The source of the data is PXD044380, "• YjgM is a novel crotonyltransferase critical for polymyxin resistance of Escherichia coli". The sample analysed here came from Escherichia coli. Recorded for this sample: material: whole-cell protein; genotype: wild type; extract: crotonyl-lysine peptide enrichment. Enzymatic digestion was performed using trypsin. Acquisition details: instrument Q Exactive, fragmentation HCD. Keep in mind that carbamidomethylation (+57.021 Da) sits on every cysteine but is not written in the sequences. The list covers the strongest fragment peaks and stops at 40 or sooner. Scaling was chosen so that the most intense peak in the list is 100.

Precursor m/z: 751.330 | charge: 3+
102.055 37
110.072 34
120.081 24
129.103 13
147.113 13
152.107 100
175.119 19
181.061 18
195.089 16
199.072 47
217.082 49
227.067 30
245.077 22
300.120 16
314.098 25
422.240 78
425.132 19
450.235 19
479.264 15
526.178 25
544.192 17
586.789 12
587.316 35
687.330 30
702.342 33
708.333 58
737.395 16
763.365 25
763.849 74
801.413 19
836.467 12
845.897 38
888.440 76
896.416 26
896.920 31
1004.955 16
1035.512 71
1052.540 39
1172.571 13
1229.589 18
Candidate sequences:
1. EDSETFQGEGHFSVDEK(cr)SR: 99%
Modifications: crotonylation on K17
Formula: C95H138N26O38
Explained intensity: 61%
Bond coverage: 12 of 18
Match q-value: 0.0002
From protein: Protein translocase subunit SecA (secA, Q8X996)
Measured neutral mass: 2250.968 Da
Order not shown by the fragments: E1-D2, S3-E4, F6-Q7, G8-E9, E16-S18
Ions assigned: 175.119: y1 | 587.316: y4 | 702.342: y5 | 801.413: y6 | 888.440: y7 | 1035.512: y8 | 1172.571: y9 | 586.789: y9++ | 1229.589: y10 | 708.333: y12++ | 845.897: y14++ | 896.416: y15++ | 245.077: b2 | 763.849: y13-NH3++ | 227.067: b2-H2O | 314.098: b3-H2O | 544.192: b5-H2O | 102.055: a1 | 217.082: a2 | 195.089: int GH | 110.072: imm H | 120.081: imm F | 896.920: y15++ isotope